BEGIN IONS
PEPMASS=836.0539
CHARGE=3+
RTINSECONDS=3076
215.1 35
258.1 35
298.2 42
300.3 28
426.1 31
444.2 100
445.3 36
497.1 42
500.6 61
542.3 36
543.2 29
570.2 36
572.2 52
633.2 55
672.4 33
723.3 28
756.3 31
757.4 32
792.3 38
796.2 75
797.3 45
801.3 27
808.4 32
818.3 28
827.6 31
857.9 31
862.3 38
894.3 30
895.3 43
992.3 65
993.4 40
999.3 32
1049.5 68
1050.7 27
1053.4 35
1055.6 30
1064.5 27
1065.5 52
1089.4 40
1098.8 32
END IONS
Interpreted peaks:
633.2  y5
796.2  y6 +Y
895.3  y7 +V
992.3  y8 +P
1049.5  y9 +G
300.3  b2 +IW
1064.5  b19-H2O(2+)
723.3  y13-NH3(2+) or y13-H2O(2+)
797.3  y6 iso1
993.4  y8 iso1
1050.7  y9 iso1
Peptide matches: {"IWNEWADENGELGPVYGSQWR": "very likely, 90%"}
Modified residues: none
Theoretical neutral mass: 2505.1349 Da
Explained intensity: 31%
Bond coverage: 6 of 20
Protein match: Thymidylate synthase 2 (thyA2, P11044)
Position in protein: 79-99
Measured neutral mass: 2505.140 Da

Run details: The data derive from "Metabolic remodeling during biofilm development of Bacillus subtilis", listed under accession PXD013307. Organism(s): Bacillus subtilis subsp. subtilis NCIB 3610 = ATCC 6051 = DSM 10. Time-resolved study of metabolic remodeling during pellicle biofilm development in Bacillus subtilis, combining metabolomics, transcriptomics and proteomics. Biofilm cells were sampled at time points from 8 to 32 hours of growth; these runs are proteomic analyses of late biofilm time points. Conditions of this sample: strain: NCIB 3610; material: pellicle biofilm cells; time: 28 h. Cleaved with trypsin. These are HCD spectra. Fragment masses are of low resolution, good to about 0.5 m/z.